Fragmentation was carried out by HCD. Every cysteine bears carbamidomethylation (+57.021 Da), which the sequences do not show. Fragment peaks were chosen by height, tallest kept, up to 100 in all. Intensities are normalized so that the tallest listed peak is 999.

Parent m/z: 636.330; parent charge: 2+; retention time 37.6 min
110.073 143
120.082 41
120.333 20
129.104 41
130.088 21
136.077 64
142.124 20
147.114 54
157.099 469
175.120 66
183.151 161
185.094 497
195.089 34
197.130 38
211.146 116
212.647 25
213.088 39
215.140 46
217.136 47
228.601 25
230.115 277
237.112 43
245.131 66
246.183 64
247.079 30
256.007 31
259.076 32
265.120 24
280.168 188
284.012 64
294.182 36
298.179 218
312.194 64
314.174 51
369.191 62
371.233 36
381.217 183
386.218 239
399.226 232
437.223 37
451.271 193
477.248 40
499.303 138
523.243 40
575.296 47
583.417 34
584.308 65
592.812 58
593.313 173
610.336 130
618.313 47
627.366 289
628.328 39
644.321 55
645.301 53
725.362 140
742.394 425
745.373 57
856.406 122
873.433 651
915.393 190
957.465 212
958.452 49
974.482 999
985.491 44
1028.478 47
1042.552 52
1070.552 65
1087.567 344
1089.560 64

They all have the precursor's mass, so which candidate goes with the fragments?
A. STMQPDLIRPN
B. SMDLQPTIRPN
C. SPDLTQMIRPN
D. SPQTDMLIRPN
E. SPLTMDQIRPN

E

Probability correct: 0.99
Peak assignments: 230.115 y2; 386.218 y3; 499.303 y4; 627.366 y5; 742.394 y6; 873.433 y7; 437.223 y7(2+); 974.482 y8; 1087.567 y9; 592.812 y10(2+); 185.094 b2; 298.179 b3; 399.226 b4; 645.301 b6; 1042.552 b9; 213.088 y2-NH3; 369.191 y3-NH3; 610.336 y5-NH3; 725.362 y6-NH3; 856.406 y7-NH3; 957.465 y8-NH3; 1070.552 y9-NH3; 584.308 y10-NH3(2+); 280.168 b3-H2O; 381.217 b4-H2O; 157.099 a2; 371.233 a4; 183.151 internal PL-CO; 197.130 internal LT-H2O; 211.146 internal PL; 215.140 internal LT; 247.079 internal MD; 294.182 internal PLT-H2O; 312.194 internal PLT